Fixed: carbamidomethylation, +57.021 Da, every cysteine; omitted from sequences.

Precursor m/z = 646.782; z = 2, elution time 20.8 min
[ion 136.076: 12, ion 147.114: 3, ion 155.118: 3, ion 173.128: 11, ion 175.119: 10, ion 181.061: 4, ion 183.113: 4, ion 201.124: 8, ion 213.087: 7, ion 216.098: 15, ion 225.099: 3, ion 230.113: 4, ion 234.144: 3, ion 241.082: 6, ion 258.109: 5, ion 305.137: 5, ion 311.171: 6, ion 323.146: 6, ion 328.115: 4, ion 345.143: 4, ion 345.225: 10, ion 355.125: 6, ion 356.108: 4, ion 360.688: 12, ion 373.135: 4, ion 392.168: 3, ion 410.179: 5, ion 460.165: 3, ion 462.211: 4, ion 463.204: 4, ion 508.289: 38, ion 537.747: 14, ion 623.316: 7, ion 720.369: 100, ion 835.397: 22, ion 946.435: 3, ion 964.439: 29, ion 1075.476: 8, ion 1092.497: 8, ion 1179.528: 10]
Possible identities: {"DNSM(+15.99)TSYMLSK": 0.45, "QENSQQNDNSK isolated at M+1": 0.10, "DNSMTSYM(+15.99)LSK": 0.05}
Precursor neutral mass: 1291.549 Da
Annotation for the leading candidate: 136.08 is imm(Y) | 147.11 is y1+ | 234.14 is y2+ | 623.32 is y5-H2O+

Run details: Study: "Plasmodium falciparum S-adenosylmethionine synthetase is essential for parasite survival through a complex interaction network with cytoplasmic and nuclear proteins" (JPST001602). Recorded for this sample: organism: Plasmodium falciparum; strain: NF54; extract: streptavidin pull-down of biotinylated proteins; method: nanoLC-MS/MS Orbitrap Exploris 480 DDA positive mode. The protease here was trypsin. How were the ions fragmented? By HCD.